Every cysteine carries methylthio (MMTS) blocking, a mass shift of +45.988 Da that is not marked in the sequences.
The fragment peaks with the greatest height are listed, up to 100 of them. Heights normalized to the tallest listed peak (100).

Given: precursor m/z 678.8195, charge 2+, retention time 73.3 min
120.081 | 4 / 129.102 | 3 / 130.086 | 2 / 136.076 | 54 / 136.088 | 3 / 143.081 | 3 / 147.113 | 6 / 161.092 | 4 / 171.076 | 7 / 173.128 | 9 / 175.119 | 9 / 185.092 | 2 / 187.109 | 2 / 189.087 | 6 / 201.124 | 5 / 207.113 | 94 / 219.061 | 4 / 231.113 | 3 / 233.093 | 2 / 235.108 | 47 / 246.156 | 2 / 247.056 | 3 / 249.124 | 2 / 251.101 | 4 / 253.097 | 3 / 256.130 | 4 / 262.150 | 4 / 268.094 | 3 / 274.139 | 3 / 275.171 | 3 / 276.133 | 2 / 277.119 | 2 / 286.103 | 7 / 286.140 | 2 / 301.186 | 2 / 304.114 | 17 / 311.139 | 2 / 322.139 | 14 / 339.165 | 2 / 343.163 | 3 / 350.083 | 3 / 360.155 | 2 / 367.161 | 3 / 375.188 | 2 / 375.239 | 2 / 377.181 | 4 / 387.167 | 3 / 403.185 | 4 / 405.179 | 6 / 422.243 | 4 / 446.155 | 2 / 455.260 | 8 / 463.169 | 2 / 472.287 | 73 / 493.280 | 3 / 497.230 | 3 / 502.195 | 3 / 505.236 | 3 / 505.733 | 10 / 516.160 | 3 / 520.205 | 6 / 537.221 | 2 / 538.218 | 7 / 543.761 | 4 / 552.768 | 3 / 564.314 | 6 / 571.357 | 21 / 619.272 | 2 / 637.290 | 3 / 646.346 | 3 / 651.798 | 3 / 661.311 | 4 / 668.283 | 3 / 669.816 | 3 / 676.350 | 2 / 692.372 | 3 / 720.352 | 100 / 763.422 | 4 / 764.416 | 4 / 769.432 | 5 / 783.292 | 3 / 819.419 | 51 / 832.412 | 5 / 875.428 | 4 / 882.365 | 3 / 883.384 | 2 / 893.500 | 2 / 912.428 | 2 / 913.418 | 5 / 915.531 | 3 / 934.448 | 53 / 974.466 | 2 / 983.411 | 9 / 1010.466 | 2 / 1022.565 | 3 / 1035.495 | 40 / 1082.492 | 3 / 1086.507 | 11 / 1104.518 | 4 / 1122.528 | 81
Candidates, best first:
- AYSTDVCVPISR (confidence 0.99)
Theoretical neutral mass: 1355.6214 Da
Intensity explained: 77%
Protein match: D-lactate dehydrogenase (cytochrome) (Ldhd, A0ABK0LS46)
Position in protein: 379-390
Protein's organism: Rattus norvegicus
Precursor neutral mass: 1355.624 Da
Fragment matches: imm(Y) (136.076); int ST-CO (161.092); int ST-H2O (171.076); int IS-CO (173.128); y1 (175.119); int ST (189.087); int IS (201.124); a2 (207.113); int YS-H2O (233.093); b2 (235.108); int YS (251.101); y2 (262.150); int STD-H2O (286.103); int STD (304.114); b3 (322.139); y3 (375.239); int STDV (403.185); b4-H2O (405.179); y4-NH3 (455.260); int DVCV (463.169); y4 (472.287); b5-H2O (520.205); b5 (538.218); y10-H2O²⁺ (552.768); y5 (571.357); b6-H2O (619.272); precursor-H2O²⁺ (669.816); y6 (720.352); y7 (819.419); y8 (934.448); y9 (1035.495); y10-H2O (1104.518); y10 (1122.528)

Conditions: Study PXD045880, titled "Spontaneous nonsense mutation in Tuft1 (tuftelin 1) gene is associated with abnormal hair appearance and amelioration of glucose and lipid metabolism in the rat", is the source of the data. The sample originates from Rattus norvegicus. Conditions of this sample: strain: BXH6 recombinant inbred; material: liver; genotype: wild type. The digest was prepared with trypsin. Setup: Orbitrap Exploris 480, HCD.